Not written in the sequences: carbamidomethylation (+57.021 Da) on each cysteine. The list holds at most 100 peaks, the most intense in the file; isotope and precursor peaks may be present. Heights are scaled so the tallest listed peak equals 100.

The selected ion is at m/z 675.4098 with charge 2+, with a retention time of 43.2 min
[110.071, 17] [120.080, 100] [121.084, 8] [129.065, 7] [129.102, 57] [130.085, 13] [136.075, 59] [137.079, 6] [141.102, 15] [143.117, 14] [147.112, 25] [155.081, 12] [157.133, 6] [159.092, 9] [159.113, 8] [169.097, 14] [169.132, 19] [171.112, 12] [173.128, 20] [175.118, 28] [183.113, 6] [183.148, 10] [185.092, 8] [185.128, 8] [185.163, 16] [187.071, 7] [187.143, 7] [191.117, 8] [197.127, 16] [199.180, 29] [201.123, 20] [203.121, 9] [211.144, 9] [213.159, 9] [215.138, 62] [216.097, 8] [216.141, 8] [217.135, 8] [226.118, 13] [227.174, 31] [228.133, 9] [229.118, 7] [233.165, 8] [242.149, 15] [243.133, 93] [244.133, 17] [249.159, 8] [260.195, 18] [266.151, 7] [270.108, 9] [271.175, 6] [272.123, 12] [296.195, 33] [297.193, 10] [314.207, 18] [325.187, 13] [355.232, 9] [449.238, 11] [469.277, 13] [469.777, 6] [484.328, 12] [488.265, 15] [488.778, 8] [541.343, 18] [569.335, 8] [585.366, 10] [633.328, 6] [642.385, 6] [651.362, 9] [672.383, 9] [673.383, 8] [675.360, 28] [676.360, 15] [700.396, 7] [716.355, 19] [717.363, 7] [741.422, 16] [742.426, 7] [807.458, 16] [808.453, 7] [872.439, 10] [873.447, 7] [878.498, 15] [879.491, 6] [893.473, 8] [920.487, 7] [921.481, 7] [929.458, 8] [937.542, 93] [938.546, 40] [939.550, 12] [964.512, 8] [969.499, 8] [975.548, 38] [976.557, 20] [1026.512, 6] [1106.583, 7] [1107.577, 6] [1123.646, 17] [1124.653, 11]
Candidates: {"ILSVPVGPELIGR": 0.99}
Modifications: none
Explained intensity: 22%
Bond coverage: 5 of 12
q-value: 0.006
Neutral mass: 1348.805 Da
Order not fixed by the main ion series: P5-V6, G7-G12
Fragment annotation:
- y9, 937.542
- y9 iso1, 938.546
- b3-H2O, 296.195
- b2, 227.174
- a2, 199.180
- y1, 175.118
- b3, 314.207
- y11, 1123.646
- y7, 741.422
- y9++, 469.277
- y9 iso2, 939.550
- y11 iso1, 1124.653
- y5-H2O, 569.335
- y7 iso1, 742.426
- y9++ iso1, 469.777

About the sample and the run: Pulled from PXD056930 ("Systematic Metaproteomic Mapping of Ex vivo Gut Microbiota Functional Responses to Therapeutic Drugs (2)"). Sample details: organism: human gut metagenome; material: feces (ex vivo cultured gut microbiota). Digestion of the proteins employed trypsin. Recorded with HCD fragmentation (instrument: Orbitrap Exploris 480).